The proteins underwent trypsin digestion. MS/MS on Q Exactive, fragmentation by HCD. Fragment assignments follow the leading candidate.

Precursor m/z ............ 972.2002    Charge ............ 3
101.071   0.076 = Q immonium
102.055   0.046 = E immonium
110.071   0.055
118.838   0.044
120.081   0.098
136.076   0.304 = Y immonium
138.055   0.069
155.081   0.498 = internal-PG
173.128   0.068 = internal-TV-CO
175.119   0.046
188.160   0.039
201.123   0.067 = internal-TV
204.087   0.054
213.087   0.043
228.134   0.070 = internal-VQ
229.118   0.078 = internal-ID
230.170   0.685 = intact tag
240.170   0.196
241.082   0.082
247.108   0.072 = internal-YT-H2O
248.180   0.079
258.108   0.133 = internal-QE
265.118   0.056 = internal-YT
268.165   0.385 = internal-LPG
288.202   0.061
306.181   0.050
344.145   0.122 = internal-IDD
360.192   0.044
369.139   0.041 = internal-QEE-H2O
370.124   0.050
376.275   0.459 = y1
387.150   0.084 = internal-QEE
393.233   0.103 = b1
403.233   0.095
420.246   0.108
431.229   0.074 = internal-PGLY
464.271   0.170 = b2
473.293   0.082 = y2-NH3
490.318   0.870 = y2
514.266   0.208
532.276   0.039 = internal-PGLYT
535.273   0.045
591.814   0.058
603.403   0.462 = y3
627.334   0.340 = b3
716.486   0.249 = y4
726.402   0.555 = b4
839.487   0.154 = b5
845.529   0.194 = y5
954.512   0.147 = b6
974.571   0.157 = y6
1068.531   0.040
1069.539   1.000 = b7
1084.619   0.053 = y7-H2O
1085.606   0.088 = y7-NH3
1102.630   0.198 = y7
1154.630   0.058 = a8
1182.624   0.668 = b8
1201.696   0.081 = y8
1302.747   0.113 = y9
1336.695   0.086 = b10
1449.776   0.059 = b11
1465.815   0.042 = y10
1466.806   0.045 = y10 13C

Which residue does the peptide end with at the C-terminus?
K (lysine).

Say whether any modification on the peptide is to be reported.
Yes. Present: a TMT 6/10/11-plex tag on the N-terminus and a TMT 6/10/11-plex tag on K21.

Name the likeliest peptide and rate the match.
1. (tmt)-YAYVIDDLPGLYTVQEELINK(tmt) | 99%

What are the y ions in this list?
y1, y2, y3, y4, y5, y6, y7, y8, y9 and y10.

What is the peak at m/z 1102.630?
The ion at m/z 1102.630 is y7, corresponding to the last 7 residues (QEELINK), charge 1+.